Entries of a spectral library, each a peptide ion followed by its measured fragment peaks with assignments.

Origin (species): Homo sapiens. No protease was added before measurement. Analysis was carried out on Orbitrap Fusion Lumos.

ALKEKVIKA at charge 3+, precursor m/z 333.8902
<peaks>
productMz=122.081; height=2.36
productMz=129.103; height=100.00
productMz=136.076; height=1.64
productMz=147.113; height=2.28
productMz=157.134; height=29.76; assignment=a2
productMz=160.952; height=5.75
productMz=178.152; height=1.85
productMz=185.129; height=2.65; assignment=b2
productMz=185.165; height=2.08
productMz=197.165; height=3.56
productMz=201.124; height=6.23; assignment=y2-NH3
productMz=213.124; height=1.70; assignment=b4-NH3 2+
productMz=215.128; height=2.77
productMz=218.151; height=21.95; assignment=y2
productMz=220.956; height=2.24
productMz=225.160; height=1.76
productMz=240.135; height=14.55
productMz=242.187; height=13.18
productMz=258.146; height=7.64
productMz=286.141; height=2.13
productMz=331.235; height=10.78; assignment=y3
productMz=339.204; height=4.95; assignment=internal EKV-H2O
productMz=341.256; height=3.27; assignment=internal KVI
productMz=357.214; height=12.48; assignment=internal EKV
productMz=358.923; height=1.71
productMz=369.251; height=3.31
productMz=371.230; height=6.45; assignment=internal LKE
productMz=386.241; height=6.35; assignment=internal KEK
productMz=430.303; height=4.65; assignment=y4
productMz=440.288; height=2.18
productMz=442.267; height=5.11; assignment=b4
productMz=442.304; height=2.53
productMz=452.288; height=4.01
productMz=457.315; height=2.92
productMz=467.299; height=9.08
productMz=468.283; height=4.80
productMz=469.351; height=2.26; assignment=internal KVIK
productMz=470.299; height=6.77; assignment=internal EKVI
productMz=478.931; height=2.29
productMz=485.310; height=6.48; assignment=internal KEKV
productMz=499.326; height=3.94; assignment=internal LKEK
productMz=553.373; height=4.24
productMz=558.399; height=4.95; assignment=y5
productMz=570.400; height=7.25
productMz=580.383; height=8.74
productMz=581.367; height=3.22
productMz=598.394; height=20.50
productMz=616.405; height=2.02
productMz=669.432; height=3.95; assignment=b6
productMz=683.485; height=2.92
productMz=687.443; height=13.67; assignment=y6
productMz=709.463; height=7.09
productMz=711.479; height=3.55
productMz=726.490; height=9.67
productMz=730.470; height=2.11
productMz=744.501; height=6.72
productMz=797.548; height=2.04
productMz=798.511; height=10.88; assignment=y7-NH3
productMz=815.538; height=24.55; assignment=y7
productMz=839.573; height=2.66
productMz=843.554; height=1.76
productMz=857.584; height=3.45
productMz=911.596; height=2.26; assignment=y8-NH3
productMz=928.621; height=10.35; assignment=y8
</peaks>
ID confidence: confident, 99%

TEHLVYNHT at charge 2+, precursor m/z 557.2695
<peaks>
productMz=104.071; height=3.09
productMz=110.072; height=31.76; assignment=immonium H
productMz=122.082; height=3.65
productMz=129.103; height=32.47
productMz=136.076; height=3.01; assignment=immonium Y
productMz=178.154; height=6.82
productMz=184.074; height=3.15
productMz=187.108; height=3.25
productMz=203.103; height=8.71; assignment=a2
productMz=223.156; height=3.97; assignment=internal HL-CO
productMz=226.156; height=6.74
productMz=231.098; height=5.93; assignment=b2
productMz=239.115; height=5.04; assignment=y2-H2O
productMz=251.151; height=10.28; assignment=internal HL
productMz=257.125; height=11.66; assignment=y2
productMz=267.110; height=3.00; assignment=internal EH
productMz=350.147; height=5.11; assignment=b3-H2O
productMz=350.220; height=2.54; assignment=internal HLV
productMz=354.142; height=2.42; assignment=y3-NH3
productMz=368.158; height=41.11; assignment=b3
productMz=371.169; height=5.24; assignment=y3
productMz=408.189; height=3.16
productMz=436.219; height=6.04
productMz=453.247; height=4.87; assignment=a4
productMz=481.242; height=19.69; assignment=b4
productMz=516.222; height=4.46; assignment=y4-H2O
productMz=517.205; height=3.15; assignment=y4-NH3
productMz=534.233; height=16.44; assignment=y4
productMz=540.255; height=2.63
productMz=580.311; height=14.90; assignment=b5
productMz=599.333; height=2.60
productMz=615.291; height=8.80; assignment=y5-H2O
productMz=616.275; height=4.46; assignment=y5-NH3
productMz=627.328; height=8.71
productMz=633.302; height=29.05; assignment=y5
productMz=691.391; height=2.49
productMz=711.349; height=2.75
productMz=728.376; height=6.92; assignment=y6-H2O
productMz=729.360; height=5.40; assignment=y6-NH3
productMz=736.391; height=2.84
productMz=743.375; height=7.43; assignment=b6
productMz=746.386; height=33.18; assignment=y6
productMz=764.388; height=8.40
productMz=782.397; height=4.84
productMz=829.425; height=2.62; assignment=a7
productMz=848.408; height=8.34
productMz=857.418; height=23.29; assignment=b7
productMz=865.434; height=25.98; assignment=y7-H2O
productMz=866.421; height=9.11; assignment=y7-NH3
productMz=880.430; height=2.86
productMz=883.445; height=100.00; assignment=y7
productMz=927.447; height=3.50
productMz=949.456; height=3.49
productMz=966.481; height=6.84; assignment=a8
productMz=976.449; height=4.63
productMz=994.477; height=21.36; assignment=b8
productMz=998.552; height=10.37
productMz=1012.487; height=21.77; assignment=y8
productMz=1034.471; height=5.92
productMz=1078.498; height=6.95
productMz=1095.526; height=40.92
productMz=1112.605; height=12.62
productMz=1113.536; height=89.21; assignment=p
productMz=1113.689; height=4.50
</peaks>
ID confidence: confident, 99%

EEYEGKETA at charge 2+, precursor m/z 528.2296
<peaks>
productMz=102.055; height=5.48; assignment=a1
productMz=104.071; height=15.52
productMz=122.082; height=5.01
productMz=129.103; height=100.00
productMz=136.076; height=38.55; assignment=immonium Y
productMz=145.098; height=7.59
productMz=166.054; height=7.07
productMz=173.093; height=7.45; assignment=y2-H2O
productMz=178.153; height=9.34
productMz=186.124; height=8.63
productMz=191.103; height=6.99; assignment=y2
productMz=199.145; height=5.18
productMz=200.140; height=9.11
productMz=213.088; height=10.16
productMz=226.156; height=26.78
productMz=231.098; height=21.00; assignment=a2
productMz=241.083; height=13.51; assignment=b2-H2O
productMz=257.125; height=4.62
productMz=257.198; height=5.59
productMz=259.093; height=16.86; assignment=b2
productMz=265.119; height=7.06
productMz=269.114; height=5.50
productMz=279.138; height=5.62
productMz=286.141; height=7.14
productMz=293.114; height=14.95
productMz=315.168; height=6.67; assignment=internal EGK
productMz=328.235; height=4.36
productMz=376.152; height=4.73
productMz=389.670; height=14.38
productMz=404.147; height=8.40; assignment=b3-H2O
productMz=416.216; height=4.75; assignment=internal GKET
productMz=487.253; height=7.18; assignment=y5-H2O
productMz=496.326; height=9.47
productMz=496.736; height=7.06
productMz=505.264; height=47.83; assignment=y5
productMz=521.285; height=5.46
productMz=607.275; height=7.84
productMz=616.296; height=15.47; assignment=y6-H2O
productMz=616.417; height=5.72
productMz=631.297; height=4.41
productMz=634.307; height=28.64; assignment=y6
productMz=647.419; height=5.11
productMz=650.328; height=4.85
productMz=695.458; height=4.71
productMz=708.323; height=8.13
productMz=751.377; height=39.14
productMz=778.334; height=9.49
productMz=797.371; height=55.13; assignment=y7
productMz=829.340; height=4.71
productMz=847.350; height=17.47; assignment=b7-H2O
productMz=849.570; height=6.75
productMz=862.410; height=10.28
productMz=915.437; height=7.04
productMz=948.399; height=4.53; assignment=b8-H2O
productMz=951.456; height=80.47
productMz=952.560; height=5.80
productMz=969.659; height=9.30
productMz=995.656; height=7.29
productMz=1018.499; height=16.25
productMz=1036.509; height=79.35
productMz=1054.521; height=12.96
productMz=1239.830; height=10.64
productMz=1319.863; height=6.47
productMz=1464.979; height=12.41
</peaks>
ID confidence: confident, 99%

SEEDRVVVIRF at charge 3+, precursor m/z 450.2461
<peaks>
productMz=126.055; height=2.75
productMz=154.050; height=2.72
productMz=171.077; height=3.74
productMz=184.074; height=1.51
productMz=189.088; height=13.46; assignment=a2
productMz=217.083; height=5.26; assignment=b2
productMz=305.162; height=1.60; assignment=y2-NH3
productMz=309.093; height=1.08
productMz=387.273; height=1.06
productMz=401.180; height=1.12; assignment=internal EDR
productMz=435.273; height=4.76; assignment=y3
productMz=512.212; height=1.26
productMz=534.342; height=12.60; assignment=y4
productMz=617.255; height=5.41; assignment=b5
productMz=633.411; height=5.49; assignment=y5
productMz=688.329; height=3.60; assignment=a6
productMz=698.386; height=1.49
productMz=716.324; height=4.61; assignment=b6
productMz=732.480; height=2.84; assignment=y6
productMz=741.512; height=1.12
productMz=787.398; height=1.26; assignment=a7
productMz=815.393; height=1.76; assignment=b7
productMz=856.539; height=2.71
productMz=888.581; height=8.30; assignment=y7
productMz=967.572; height=4.47
productMz=985.583; height=16.39
productMz=1003.609; height=16.53; assignment=y8
productMz=1096.615; height=3.30
productMz=1114.636; height=12.77; assignment=y9-H2O
productMz=1132.652; height=100.00; assignment=y9
productMz=1225.673; height=1.72
productMz=1243.684; height=15.30; assignment=y10-H2O
productMz=1261.695; height=34.99; assignment=y10
productMz=1283.679; height=2.22
</peaks>
ID confidence: confident, 99%